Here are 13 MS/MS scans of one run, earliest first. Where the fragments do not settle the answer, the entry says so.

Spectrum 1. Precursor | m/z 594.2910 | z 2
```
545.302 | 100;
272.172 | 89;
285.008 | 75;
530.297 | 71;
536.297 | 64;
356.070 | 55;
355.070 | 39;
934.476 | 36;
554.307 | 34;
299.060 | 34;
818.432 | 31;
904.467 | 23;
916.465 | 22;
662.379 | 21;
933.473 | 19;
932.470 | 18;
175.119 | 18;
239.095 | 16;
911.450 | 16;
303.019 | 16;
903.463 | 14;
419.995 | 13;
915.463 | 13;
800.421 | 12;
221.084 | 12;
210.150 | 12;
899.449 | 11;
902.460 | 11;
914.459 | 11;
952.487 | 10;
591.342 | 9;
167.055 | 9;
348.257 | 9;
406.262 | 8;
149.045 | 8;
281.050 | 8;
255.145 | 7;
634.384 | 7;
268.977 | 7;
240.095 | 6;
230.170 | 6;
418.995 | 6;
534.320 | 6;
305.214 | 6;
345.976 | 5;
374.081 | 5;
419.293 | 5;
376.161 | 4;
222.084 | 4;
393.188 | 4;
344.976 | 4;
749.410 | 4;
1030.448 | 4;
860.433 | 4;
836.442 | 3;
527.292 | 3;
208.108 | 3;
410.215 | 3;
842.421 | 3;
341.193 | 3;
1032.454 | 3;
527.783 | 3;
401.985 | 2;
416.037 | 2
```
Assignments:
ion	m/z
y1	175.119
y2	272.172
b1	406.262
b2	534.320
b3	591.342
b4	662.379
b5	749.410
y2-NH3	255.145
y3-H3PO4	341.193
b6-H3PO4	818.432
a4	634.384
precursor-H3PO4++	545.302
cleaved tag	305.214
Best candidate: [TMTpro]-TQGASS[Phospho]PR
Posterior probability: 99%

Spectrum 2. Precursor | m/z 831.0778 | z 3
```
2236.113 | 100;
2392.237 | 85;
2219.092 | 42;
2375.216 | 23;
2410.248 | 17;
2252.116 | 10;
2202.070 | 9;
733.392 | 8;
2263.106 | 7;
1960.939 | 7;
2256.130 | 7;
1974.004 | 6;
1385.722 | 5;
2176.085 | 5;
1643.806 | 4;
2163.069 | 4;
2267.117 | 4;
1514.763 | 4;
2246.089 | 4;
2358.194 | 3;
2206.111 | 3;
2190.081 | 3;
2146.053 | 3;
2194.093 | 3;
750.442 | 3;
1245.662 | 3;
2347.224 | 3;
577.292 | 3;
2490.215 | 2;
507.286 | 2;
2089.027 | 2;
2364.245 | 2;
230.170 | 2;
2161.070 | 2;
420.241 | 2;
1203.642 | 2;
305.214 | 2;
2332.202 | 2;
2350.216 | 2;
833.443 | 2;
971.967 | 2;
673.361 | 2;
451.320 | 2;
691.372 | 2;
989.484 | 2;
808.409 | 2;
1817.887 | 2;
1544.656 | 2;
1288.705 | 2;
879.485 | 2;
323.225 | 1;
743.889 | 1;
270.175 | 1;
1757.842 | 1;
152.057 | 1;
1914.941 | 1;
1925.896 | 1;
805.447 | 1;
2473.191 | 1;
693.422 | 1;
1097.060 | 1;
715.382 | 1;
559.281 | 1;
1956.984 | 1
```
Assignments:
ion	m/z
y1	451.320
y4	693.422
y5	750.442
y6	879.485
b1	420.241
b4	833.443
b7	1245.662
y15-H3PO4	1974.004
b9-H3PO4	1385.722
b10-H3PO4	1514.763
b11-H3PO4	1643.806
b13-H3PO4	1757.842
b15-H3PO4++	971.967
a4	805.447
cleaved tag	305.214
Best candidate: [TMTpro]-DRQEQQRAS[Phospho]EEGGGQK[TMTpro]
Posterior probability: 90%

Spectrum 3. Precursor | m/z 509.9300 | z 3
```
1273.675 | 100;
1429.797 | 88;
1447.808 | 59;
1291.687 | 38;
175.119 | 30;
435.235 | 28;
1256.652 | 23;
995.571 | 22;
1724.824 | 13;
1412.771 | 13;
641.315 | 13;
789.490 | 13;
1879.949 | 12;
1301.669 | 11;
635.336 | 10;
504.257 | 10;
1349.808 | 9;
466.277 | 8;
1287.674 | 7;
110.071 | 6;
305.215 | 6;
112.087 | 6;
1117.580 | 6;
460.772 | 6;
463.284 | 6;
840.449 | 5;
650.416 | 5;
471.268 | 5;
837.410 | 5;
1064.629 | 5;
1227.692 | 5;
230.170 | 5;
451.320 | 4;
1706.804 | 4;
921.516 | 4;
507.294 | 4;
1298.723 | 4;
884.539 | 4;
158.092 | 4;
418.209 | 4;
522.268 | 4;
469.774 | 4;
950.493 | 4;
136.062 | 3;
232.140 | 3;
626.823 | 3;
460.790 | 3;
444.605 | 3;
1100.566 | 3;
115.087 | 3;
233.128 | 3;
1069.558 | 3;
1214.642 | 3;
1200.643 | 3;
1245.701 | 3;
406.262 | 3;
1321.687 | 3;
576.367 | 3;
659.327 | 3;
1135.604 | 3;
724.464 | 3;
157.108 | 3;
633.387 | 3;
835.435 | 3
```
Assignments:
ion	m/z
y1	175.119
y3	435.235
b2	463.284
b3	576.367
b4	633.387
b5	789.490
y1-H2O	157.108
y1-NH3	158.092
y3-NH3	418.209
y5-H3PO4	641.315
b7-H3PO4	995.571
precursor-NH3+++	504.257
imm. H	110.071
imm. R-NH3	112.087
cleaved tag	305.215
Best candidate: [TMTpro]-GTLGRHS[Phospho]PYR
Posterior probability: 99%

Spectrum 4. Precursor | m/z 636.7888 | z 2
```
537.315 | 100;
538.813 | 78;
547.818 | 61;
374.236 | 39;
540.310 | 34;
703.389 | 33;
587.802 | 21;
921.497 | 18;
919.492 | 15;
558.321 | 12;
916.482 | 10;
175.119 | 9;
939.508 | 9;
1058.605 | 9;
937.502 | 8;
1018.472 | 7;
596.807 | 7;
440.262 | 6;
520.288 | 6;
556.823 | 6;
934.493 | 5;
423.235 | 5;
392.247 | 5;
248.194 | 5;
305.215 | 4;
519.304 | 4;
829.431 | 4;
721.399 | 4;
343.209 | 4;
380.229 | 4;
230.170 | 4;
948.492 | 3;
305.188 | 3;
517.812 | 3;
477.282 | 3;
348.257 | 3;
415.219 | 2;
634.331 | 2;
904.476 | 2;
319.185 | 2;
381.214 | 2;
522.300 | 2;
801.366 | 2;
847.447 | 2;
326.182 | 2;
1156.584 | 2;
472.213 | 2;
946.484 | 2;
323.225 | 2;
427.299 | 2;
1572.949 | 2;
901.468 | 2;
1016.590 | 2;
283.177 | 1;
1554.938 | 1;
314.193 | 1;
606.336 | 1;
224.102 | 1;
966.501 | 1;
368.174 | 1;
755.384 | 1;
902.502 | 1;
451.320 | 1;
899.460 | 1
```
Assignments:
ion	m/z
y1	175.119
y3	343.209
y4	440.262
y5	537.315
y7	801.366
b1	472.213
y3-NH3	326.182
y4-NH3	423.235
y5-NH3	520.288
y6-H3PO4	606.336
y7-H3PO4	703.389
precursor-H3PO4++	587.802
cleaved tag	305.215
Best candidate: [TMTpro]-S[Phospho]PS[Phospho]PPPAR
Posterior probability: 99%

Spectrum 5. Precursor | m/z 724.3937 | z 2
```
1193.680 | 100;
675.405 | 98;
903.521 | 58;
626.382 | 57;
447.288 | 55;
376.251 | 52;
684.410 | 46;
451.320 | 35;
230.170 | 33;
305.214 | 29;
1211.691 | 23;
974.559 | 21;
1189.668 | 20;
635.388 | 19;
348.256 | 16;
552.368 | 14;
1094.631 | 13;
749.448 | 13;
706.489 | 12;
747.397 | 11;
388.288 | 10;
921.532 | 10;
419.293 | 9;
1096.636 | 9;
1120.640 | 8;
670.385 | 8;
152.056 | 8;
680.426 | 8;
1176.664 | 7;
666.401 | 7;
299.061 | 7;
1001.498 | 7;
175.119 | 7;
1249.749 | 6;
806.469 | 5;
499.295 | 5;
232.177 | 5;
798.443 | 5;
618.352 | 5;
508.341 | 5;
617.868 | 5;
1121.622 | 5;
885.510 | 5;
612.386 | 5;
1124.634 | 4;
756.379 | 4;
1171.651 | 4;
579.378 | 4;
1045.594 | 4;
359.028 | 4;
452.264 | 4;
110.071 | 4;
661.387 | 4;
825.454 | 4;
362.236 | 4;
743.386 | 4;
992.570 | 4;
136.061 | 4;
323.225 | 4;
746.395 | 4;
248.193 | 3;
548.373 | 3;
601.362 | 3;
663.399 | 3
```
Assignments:
ion	m/z
y1	451.320
y2	552.368
y3	680.426
y6	1001.498
b1	376.251
b2	447.288
b4	601.362
y3-NH3	663.399
y4-H3PO4	749.448
y5-H3PO4	806.469
y6-H3PO4	903.521
y6-H3PO4++	452.264
y7-H3PO4	974.559
b5-H3PO4	670.385
b6-H3PO4	798.443
a1	348.256
a2	419.293
precursor-H3PO4++	675.405
cleaved tag	305.214
Best candidate: [TMTpro]-AAPGS[Phospho]QTK[TMTpro]
Posterior probability: 99%

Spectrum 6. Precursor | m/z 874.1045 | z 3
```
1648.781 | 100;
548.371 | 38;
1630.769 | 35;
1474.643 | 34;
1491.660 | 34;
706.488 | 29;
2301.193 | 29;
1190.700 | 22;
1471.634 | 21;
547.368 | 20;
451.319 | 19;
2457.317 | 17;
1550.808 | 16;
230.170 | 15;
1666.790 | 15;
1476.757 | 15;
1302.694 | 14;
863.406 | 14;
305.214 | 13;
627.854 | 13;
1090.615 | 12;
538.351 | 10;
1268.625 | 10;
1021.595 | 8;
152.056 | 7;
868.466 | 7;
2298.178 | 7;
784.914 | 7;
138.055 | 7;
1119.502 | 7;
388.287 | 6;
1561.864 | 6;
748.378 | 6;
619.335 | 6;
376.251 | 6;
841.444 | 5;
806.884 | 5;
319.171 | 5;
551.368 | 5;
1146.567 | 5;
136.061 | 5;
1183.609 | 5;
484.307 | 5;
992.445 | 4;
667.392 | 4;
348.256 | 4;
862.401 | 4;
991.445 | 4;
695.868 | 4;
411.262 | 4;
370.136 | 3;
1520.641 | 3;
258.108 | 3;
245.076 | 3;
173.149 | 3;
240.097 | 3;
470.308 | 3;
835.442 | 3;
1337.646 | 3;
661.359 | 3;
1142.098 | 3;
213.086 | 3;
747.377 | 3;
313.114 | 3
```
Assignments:
ion	m/z
y1	451.319
y2	538.351
y3	667.392
y5	868.466
y9	1268.625
b3++	484.307
y10-H3PO4	1337.646
b6-H3PO4++	627.854
precursor-H3PO4+++	841.444
cleaved tag	305.214
Best candidate: [TMTpro]-TK[TMTpro]EM[Oxidation]AS[Phospho]PSSESNESK[TMTpro]
Posterior probability: 90%

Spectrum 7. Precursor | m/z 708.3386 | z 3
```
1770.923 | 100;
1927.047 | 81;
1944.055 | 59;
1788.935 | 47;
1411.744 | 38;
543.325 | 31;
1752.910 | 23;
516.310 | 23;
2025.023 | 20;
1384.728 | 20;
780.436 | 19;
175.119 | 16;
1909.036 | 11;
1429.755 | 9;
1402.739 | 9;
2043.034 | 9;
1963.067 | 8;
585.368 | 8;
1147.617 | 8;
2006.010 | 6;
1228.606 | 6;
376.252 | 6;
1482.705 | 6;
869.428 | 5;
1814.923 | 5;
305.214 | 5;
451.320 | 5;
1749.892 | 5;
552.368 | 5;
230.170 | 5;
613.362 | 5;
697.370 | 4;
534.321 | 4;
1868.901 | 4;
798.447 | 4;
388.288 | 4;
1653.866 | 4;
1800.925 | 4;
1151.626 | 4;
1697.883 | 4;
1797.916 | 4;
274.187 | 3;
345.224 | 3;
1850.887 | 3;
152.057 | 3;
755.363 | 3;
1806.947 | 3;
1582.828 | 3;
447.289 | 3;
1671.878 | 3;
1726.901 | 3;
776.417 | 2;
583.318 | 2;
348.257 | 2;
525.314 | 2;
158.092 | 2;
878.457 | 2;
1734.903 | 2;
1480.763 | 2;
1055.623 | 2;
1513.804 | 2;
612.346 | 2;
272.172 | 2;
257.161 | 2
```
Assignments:
ion	m/z
y1	175.119
y2	274.187
y3	345.224
y5	543.325
y13++	755.363
b1	376.252
b2	447.289
y1-NH3	158.092
y2-NH3	257.161
y5-H2O	525.314
y6-H3PO4	612.346
y8-H3PO4	780.436
y11-H3PO4	1151.626
y13-H3PO4	1411.744
b3-H3PO4	516.310
b4-H3PO4	613.362
b8-H3PO4	1147.617
b11-H3PO4	1482.705
a1	348.257
cleaved tag	305.214
Best candidate: [TMTpro]-AAS[Phospho]PYSQRPAS[Phospho]PTAVR
Posterior probability: 95%

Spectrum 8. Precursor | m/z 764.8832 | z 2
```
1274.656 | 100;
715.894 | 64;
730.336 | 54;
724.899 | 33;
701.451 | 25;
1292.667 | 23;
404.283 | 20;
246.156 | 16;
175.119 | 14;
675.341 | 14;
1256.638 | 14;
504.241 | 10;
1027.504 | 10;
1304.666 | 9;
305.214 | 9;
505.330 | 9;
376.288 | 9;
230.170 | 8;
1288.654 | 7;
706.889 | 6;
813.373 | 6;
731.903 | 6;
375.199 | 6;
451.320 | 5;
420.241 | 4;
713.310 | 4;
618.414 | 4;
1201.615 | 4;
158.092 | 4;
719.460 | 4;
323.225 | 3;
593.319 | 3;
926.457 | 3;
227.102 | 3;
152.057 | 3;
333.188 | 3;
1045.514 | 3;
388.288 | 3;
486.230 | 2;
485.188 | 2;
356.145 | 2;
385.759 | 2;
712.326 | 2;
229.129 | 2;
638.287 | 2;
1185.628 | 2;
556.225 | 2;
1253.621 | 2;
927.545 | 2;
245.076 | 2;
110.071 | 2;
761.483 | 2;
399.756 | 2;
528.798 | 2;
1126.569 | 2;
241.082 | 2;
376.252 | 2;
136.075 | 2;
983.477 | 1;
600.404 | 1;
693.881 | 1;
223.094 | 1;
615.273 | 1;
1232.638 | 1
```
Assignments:
ion	m/z
y1	175.119
y2	246.156
y3	375.199
y4	504.241
y6	730.336
b1	404.283
b2	505.330
b3	618.414
y1-NH3	158.092
y2-NH3	229.129
y4-H2O	486.230
y5-H2O	615.273
y6-H2O	712.326
y6-NH3	713.310
y7-H3PO4	813.373
y8-H3PO4	926.457
y9-H3PO4	1027.504
b3-H2O	600.404
b4-H3PO4	701.451
b6-H3PO4	927.545
b8-H3PO4	1185.628
a1	376.288
precursor-H3PO4++	715.894
PE internal	227.102
PEE internal	356.145
PEEE internal	485.188
PEEEA internal	556.225
cleaved tag	305.214
Best candidate: [TMTpro]-VTLT[Phospho]PEEEAR
Posterior probability: 99%

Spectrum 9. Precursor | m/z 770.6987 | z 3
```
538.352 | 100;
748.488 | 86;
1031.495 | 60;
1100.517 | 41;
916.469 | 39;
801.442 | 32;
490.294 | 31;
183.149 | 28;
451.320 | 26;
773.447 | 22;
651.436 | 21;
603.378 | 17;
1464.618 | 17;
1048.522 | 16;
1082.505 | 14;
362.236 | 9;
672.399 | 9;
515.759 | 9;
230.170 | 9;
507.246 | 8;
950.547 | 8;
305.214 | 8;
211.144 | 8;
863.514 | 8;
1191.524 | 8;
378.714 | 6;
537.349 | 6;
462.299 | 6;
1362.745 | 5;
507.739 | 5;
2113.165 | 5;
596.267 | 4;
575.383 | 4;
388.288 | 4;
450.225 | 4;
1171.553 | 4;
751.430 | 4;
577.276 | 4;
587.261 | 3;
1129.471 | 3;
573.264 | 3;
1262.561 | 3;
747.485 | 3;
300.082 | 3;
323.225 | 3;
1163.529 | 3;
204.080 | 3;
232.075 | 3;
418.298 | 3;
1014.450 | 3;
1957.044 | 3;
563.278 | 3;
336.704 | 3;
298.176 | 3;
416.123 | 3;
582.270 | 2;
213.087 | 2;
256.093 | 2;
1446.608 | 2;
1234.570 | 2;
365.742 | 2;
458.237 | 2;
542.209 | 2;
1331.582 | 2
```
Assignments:
ion	m/z
y1	451.320
y2	538.352
y3	651.436
y4	748.488
y5	863.514
y6	950.547
b1	362.236
b2	490.294
b3	603.378
b6	1014.450
b7	1129.471
y4-H2O++	365.742
b4-H3PO4	672.399
b5-H3PO4	801.442
b6-H3PO4	916.469
b7-H3PO4	1031.495
b8-H3PO4	1191.524
b9-H3PO4	1262.561
b11-H3PO4	1464.618
a2	462.299
a3	575.383
PI-CO internal	183.149
C[Carbamidomethyl]A-CO internal	204.080
PI internal	211.144
DP internal	213.087
C[Carbamidomethyl]A internal	232.075
PIS internal	298.176
cleaved tag	305.214
Best candidate: [TMTpro]-GQIS[Phospho]EDDC[Carbamidomethyl]ASDPISK[TMTpro]
Posterior probability: 99%

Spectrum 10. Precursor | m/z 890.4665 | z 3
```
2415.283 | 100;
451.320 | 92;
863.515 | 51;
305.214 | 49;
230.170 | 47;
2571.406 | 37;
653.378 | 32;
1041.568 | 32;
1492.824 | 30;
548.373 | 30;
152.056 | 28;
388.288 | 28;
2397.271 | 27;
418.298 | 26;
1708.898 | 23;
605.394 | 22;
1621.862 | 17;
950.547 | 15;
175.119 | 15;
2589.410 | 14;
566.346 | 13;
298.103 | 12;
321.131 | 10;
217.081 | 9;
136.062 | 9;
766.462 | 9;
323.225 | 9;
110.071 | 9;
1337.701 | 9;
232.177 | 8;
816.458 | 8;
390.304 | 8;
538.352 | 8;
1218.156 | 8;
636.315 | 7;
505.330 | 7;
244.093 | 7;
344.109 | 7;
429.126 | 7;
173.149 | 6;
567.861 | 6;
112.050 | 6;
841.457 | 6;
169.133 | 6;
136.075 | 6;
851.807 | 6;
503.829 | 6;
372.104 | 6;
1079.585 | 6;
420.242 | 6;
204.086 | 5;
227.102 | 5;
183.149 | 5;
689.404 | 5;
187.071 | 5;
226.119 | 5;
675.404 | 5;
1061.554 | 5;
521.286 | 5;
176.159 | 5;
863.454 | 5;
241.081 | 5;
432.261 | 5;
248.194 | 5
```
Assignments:
ion	m/z
y1	451.320
y2	566.346
y3	653.378
y4	766.462
y5	863.515
y5++	432.261
y6	950.547
y7	1079.585
b1	418.298
b2	505.330
b4-H3PO4++	503.829
b5-H3PO4++	567.861
b8-H3PO4++	689.404
b9-H3PO4	1492.824
b10-H3PO4	1621.862
b11-H3PO4	1708.898
a1	390.304
GGE internal	244.093
cleaved tag	305.214
Best candidate: [TMTpro]-LSK[TMTpro]S[Phospho]QGGEDESPLSDK[TMTpro]
Posterior probability: 95%

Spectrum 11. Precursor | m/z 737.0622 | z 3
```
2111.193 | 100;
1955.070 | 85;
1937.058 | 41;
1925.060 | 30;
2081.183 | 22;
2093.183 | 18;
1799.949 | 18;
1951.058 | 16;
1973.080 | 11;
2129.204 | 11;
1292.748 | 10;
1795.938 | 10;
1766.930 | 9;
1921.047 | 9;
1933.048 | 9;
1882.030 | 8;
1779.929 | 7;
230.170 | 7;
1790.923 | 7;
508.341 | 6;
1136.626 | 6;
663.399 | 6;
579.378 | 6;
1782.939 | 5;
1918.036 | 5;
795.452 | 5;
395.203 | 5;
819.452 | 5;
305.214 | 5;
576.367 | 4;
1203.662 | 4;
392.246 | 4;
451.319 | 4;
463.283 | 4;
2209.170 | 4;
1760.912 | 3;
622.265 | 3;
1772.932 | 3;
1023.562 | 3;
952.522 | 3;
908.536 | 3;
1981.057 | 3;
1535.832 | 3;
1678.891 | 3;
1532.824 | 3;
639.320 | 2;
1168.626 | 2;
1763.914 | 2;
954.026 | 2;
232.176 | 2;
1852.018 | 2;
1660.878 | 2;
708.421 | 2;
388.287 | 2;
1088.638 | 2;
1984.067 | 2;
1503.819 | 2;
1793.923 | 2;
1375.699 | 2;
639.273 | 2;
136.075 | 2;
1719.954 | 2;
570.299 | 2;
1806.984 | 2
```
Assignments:
ion	m/z
y1	451.319
y2	508.341
y3	579.378
y4	708.421
y5	795.452
y6	908.536
y7	1023.562
y9	1292.748
b1	392.246
b2	463.283
b3	576.367
b4	663.399
y12-H3PO4	1535.832
y14-H3PO4	1719.954
b6-H3PO4	819.452
b8-H3PO4	1088.638
b9-H3PO4	1203.662
b12-H3PO4	1532.824
b14-H3PO4	1660.878
precursor	2209.170
cleaved tag	305.214
Best candidate: [TMTpro]-SALSSS[Phospho]LRDLSEAGK[TMTpro]
Posterior probability: 60%
Also possible: [TMTpro]-SALSS[Phospho]SLRDLSEAGK[TMTpro] - 40%

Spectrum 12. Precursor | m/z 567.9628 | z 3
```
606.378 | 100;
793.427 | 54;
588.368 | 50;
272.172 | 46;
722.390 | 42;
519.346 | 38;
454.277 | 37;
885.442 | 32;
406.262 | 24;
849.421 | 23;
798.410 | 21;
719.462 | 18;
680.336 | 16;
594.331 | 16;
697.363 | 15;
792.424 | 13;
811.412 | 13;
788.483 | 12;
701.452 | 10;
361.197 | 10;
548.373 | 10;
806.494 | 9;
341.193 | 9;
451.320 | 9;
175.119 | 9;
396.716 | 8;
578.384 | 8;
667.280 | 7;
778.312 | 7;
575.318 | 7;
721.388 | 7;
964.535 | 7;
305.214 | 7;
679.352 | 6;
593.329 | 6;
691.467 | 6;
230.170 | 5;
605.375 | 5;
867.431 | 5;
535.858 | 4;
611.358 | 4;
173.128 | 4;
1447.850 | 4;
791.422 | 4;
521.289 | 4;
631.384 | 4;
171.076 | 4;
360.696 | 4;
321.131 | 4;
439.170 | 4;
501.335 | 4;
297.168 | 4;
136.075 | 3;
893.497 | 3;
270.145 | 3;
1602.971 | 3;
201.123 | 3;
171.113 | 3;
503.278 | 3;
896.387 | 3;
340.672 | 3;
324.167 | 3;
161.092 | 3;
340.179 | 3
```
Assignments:
ion	m/z
y1	175.119
y2	272.172
y3	439.170
y5	667.280
y7	896.387
b1	406.262
b2	519.346
b3	606.378
b4	719.462
b5	806.494
y3-H3PO4	341.193
y4-H3PO4	454.277
y6-H3PO4	697.363
y6-NH3	778.312
y7-H3PO4	798.410
y8-H3PO4	885.442
b2-H2O	501.335
b3-H2O	588.368
b4-H2O	701.452
b5-H2O	788.483
a3	578.384
a4	691.467
LS-CO internal	173.128
LS internal	201.123
cleaved tag	305.214
Best candidate: [TMTpro]-TLSISTQDLS[Phospho]PR
Posterior probability: 99%

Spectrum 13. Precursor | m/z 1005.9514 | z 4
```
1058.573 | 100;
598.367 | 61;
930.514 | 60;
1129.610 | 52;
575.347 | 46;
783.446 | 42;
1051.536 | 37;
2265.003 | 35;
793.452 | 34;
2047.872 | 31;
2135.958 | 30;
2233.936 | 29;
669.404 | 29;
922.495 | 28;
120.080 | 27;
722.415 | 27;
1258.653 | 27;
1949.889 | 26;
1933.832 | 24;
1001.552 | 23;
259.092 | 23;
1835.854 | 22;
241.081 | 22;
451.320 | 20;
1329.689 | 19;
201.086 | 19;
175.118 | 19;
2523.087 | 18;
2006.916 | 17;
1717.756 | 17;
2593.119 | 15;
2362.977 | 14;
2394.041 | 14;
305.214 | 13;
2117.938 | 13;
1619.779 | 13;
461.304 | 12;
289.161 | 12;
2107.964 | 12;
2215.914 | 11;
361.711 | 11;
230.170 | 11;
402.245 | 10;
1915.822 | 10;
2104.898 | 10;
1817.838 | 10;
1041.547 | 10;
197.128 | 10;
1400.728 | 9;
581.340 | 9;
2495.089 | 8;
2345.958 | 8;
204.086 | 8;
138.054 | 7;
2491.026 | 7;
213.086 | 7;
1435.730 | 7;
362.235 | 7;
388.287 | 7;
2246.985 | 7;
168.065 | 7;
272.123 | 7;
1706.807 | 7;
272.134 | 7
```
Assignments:
ion	m/z
y1	175.118
y2	289.161
y3	402.245
y5	598.367
y6	669.404
y7	783.446
y8	930.514
y9	1001.552
y10	1058.573
y11	1129.610
y12	1258.653
y13	1329.689
y14	1400.728
b1	362.235
b2	461.304
b3	575.347
b4	722.415
b5	793.452
b6	922.495
b7	1051.536
b10	1435.730
b12	1717.756
b14	1933.832
b15	2047.872
b16	2104.898
b17	2233.936
b18	2362.977
y2-NH3	272.134
y5-NH3	581.340
y10-NH3	1041.547
b12-H3PO4	1619.779
b13-H3PO4	1706.807
b14-H3PO4	1835.854
b14-H2O	1915.822
b15-H3PO4	1949.889
b16-H3PO4	2006.916
b17-H3PO4	2135.958
b17-H2O	2215.914
b18-H3PO4	2265.003
b18-NH3	2345.958
b19-H3PO4	2394.041
b20-H3PO4	2523.087
b32-H3PO4++	1817.838
PV internal	197.128
AE internal	201.086
EE-H2O internal	241.081
EE internal	259.092
EAA internal	272.123
imm. F	120.080
cleaved tag	305.214
Best candidate: [TMTpro]-GVNFAEEPMRS[Phospho]DSENGEEEEAAEAGAFNAPVINR
Posterior probability: 85%
Also possible: [TMTpro]-GVNFAEEPMRSDS[Phospho]ENGEEEEAAEAGAFNAPVINR - 15%

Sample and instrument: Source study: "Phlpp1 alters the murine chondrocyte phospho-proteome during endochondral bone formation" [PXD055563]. The sample derives from Mus musculus. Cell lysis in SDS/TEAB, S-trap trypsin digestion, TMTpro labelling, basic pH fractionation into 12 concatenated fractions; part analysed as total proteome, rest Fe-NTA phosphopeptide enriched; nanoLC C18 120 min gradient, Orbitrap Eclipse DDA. Sample conditions: material: chondrocytes; extract: phosphopeptide enriched (Fe-NTA); fraction: 10. Digestion was done with trypsin.